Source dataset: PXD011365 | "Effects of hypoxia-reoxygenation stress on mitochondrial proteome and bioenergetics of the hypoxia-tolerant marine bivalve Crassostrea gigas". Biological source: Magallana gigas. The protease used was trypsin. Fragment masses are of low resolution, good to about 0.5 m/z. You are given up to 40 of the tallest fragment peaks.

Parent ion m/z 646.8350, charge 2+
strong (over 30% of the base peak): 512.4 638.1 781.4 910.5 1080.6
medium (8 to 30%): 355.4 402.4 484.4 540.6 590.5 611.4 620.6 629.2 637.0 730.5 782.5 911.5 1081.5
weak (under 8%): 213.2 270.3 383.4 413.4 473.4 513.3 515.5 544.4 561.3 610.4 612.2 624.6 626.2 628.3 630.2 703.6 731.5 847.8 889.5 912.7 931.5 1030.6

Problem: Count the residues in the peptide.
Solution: The peptide is 11 residues long.

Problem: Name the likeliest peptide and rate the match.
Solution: IVGLEPNTMYR [confident]

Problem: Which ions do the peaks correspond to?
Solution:
- 781.4: y6
- 910.5: y7
- 1080.6: y9
- 540.6: y9++
- 590.5: y10++
- 213.2: b2
- 270.3: b3
- 383.4: b4
- 512.4: b5
- 355.4: a4
- 484.4: a5
- 638.1: prec-H2O++
- 513.3: b5 iso1
- 782.5: y6 iso1
- 911.5: y7 iso1
- 1081.5: y9 iso1

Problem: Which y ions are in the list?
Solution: y6, y7, y9 and y10.

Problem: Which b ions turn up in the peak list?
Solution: b2, b3, b4 and b5.

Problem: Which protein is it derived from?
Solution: Neuroglian (A0A8W8LSE8), residues 1013 to 1023 (other genes whose proteins hold it: 1).